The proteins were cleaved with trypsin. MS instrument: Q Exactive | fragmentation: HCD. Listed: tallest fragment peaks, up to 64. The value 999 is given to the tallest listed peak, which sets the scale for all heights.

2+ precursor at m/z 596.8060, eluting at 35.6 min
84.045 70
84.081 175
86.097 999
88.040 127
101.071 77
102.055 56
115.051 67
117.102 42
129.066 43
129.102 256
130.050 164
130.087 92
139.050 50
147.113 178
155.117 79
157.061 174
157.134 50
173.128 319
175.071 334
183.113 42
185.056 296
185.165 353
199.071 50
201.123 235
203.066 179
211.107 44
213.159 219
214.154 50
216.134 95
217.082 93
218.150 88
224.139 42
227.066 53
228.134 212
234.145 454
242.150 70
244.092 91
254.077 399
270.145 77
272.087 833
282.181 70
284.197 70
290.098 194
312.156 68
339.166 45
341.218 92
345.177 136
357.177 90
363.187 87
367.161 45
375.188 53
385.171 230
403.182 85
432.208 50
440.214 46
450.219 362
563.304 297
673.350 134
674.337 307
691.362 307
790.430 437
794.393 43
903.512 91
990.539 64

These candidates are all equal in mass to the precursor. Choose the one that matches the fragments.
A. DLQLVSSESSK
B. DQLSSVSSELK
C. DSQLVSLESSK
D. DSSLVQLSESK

Answer: D

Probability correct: 0.99
Fragment annotation:
mz,ion
84.045,Imm-E-H2O
84.081,Imm-K-NH3
86.097,Imm-L/I
88.040,a1
101.071,Imm-Q
102.055,Imm-E
129.102,y1-H2O
130.087,y1-NH3
147.113,y1
173.128,int SL-CO
175.071,a2
183.113,int SL-H2O
185.056,b2-H2O
185.165,int LV-CO
199.071,int SE-H2O
201.123,int SL
203.066,b2
213.159,int LV
214.154,int QL-CO
216.134,y2-H2O
217.082,int SE
228.134,int VQ
234.145,y2
242.150,int QL
272.087,b3-H2O
290.098,b3
341.218,int LVQ
345.177,y3-H2O
363.187,y3
375.188,a4
385.171,b4-H2O
403.182,b4
432.208,y4-H2O
450.219,y4
563.304,y5
673.350,y6-H2O
674.337,y6-NH3
691.362,y6
790.430,y7
903.512,y8
990.539,y9